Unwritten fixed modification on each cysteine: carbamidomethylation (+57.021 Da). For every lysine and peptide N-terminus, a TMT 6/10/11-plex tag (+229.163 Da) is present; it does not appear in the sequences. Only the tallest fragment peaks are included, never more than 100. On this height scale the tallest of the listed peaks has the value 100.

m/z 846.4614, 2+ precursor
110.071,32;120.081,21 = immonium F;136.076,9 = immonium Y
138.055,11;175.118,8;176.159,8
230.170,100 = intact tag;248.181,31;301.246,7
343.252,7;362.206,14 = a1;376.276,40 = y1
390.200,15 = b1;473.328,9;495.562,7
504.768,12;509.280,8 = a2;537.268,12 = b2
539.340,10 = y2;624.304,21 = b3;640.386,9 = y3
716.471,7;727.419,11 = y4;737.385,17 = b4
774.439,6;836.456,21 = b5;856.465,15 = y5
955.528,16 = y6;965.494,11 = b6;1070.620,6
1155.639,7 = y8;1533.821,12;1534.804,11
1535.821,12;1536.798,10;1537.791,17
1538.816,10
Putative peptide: CFSLVESTYK
Match confidence: 99%
Molecular formula: C71[13C]8H124N14[15N]2O22S
Intensity explained: 62%
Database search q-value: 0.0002
Protein match: N-acetylglucosamine-1-phosphotransferase subunit gamma (GNPTG, Q9UJJ9)
Species: Homo sapiens
Precursor neutral mass: 1690.908 Da
Residues the ladder does not order: none

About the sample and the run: The sample analysed here came from Homo sapiens. Sample conditions: material: vitreous humor. Enzyme used for proteolysis: trypsin. Acquired on Orbitrap Exploris 480 with HCD.